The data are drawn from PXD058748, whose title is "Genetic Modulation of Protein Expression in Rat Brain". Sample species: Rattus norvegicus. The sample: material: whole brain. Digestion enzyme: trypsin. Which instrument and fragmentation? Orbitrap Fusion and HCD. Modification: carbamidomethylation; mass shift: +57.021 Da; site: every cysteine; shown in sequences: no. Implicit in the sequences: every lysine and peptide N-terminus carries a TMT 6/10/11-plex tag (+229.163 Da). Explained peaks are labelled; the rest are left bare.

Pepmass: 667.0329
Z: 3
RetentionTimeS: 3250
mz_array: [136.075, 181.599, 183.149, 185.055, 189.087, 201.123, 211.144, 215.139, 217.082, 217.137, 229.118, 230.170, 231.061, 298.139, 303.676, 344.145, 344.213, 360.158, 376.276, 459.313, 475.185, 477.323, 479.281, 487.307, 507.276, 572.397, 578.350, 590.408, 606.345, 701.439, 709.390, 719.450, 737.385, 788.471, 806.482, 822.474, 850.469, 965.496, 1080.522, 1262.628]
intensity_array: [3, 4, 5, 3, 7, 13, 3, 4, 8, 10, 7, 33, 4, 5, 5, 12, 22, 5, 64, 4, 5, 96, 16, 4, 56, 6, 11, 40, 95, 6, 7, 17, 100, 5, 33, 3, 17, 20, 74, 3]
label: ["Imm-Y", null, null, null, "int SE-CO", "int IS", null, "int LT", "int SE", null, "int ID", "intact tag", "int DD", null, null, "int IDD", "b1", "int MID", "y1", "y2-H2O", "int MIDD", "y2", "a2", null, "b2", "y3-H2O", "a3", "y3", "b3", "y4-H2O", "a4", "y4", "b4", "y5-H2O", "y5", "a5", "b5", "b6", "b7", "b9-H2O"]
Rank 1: NYVMIDDISELTK
Assignment confidence: very strong
Formula: C83[13C]8H149N17[15N]2O28S; Calculated mass: 1998.0749 Da; Error: +1.0 ppm; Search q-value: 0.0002; Species: Rattus norvegicus; Order not shown by the fragments: none